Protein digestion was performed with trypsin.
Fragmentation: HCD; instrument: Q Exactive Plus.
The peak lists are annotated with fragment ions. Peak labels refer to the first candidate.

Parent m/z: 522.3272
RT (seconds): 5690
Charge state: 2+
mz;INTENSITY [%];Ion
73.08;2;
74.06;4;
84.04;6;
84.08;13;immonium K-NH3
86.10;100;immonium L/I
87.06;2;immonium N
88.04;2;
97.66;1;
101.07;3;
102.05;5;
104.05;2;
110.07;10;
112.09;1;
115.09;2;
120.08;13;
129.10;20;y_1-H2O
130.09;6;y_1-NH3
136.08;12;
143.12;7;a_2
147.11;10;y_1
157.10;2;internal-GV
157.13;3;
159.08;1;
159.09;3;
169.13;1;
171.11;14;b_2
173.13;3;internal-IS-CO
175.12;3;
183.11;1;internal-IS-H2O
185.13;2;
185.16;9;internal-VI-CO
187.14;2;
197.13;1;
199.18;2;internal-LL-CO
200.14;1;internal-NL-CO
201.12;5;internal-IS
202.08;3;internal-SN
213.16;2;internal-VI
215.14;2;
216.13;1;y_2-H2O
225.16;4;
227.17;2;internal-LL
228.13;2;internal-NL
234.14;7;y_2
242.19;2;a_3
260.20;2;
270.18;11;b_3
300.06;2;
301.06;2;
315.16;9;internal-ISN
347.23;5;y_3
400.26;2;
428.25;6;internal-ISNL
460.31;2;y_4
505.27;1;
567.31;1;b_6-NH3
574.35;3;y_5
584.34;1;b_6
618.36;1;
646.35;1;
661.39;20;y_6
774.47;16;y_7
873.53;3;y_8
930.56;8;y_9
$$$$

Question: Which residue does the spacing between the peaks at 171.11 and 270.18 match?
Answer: Observed 99.07, residue mass 99.07, matched to valine (V).

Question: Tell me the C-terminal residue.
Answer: That is lysine (K).

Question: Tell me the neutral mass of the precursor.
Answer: Take the m/z, subtract 1.00728, multiply what remains by 2, and you get 1042.640 Da.

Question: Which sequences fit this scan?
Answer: LGVISNLLSK (near certain)

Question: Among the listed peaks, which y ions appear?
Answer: y1, y2, y3, y4, y5, y6, y7, y8 and y9.

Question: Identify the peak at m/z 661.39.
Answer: m/z 661.39, ion y_6, the last 6 residues (SNLLSK), charge 1+.